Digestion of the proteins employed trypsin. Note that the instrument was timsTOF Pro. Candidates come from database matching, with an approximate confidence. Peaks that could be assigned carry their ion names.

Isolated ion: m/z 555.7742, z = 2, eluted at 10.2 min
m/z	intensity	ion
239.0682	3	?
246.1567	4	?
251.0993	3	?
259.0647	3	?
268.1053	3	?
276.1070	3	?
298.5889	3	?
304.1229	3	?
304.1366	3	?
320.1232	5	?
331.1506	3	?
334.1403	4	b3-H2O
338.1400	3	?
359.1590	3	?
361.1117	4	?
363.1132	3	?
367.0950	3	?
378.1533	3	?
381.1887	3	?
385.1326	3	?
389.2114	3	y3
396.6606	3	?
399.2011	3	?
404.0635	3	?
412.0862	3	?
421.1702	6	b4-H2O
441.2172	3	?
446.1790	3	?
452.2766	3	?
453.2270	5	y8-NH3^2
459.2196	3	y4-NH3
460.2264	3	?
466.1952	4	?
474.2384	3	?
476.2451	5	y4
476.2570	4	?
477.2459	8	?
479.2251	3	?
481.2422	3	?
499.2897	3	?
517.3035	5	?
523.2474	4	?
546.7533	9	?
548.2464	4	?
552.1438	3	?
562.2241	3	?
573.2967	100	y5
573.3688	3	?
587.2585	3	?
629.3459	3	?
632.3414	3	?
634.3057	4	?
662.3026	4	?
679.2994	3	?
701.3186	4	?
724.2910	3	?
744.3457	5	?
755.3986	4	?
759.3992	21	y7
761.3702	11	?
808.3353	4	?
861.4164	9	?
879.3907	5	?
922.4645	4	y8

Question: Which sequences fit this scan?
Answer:
1) TSYSVPSNQK	very high, 99%

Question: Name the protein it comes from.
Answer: Cathepsin B (LOC113060627, A0A6P6LPT0, Carassius auratus), residues 227 to 236 (not unique: other genes encoding it, 5).

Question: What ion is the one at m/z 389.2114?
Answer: The ion at m/z 389.2114 is y3, corresponding to the last 3 residues (NQK), charge 1+.

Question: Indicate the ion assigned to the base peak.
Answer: At m/z 573.2967: y5, corresponding to the last 5 residues (PSNQK), charge 1+.

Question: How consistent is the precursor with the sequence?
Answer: The calculated m/z is 555.7749, so the error is -1.3 ppm.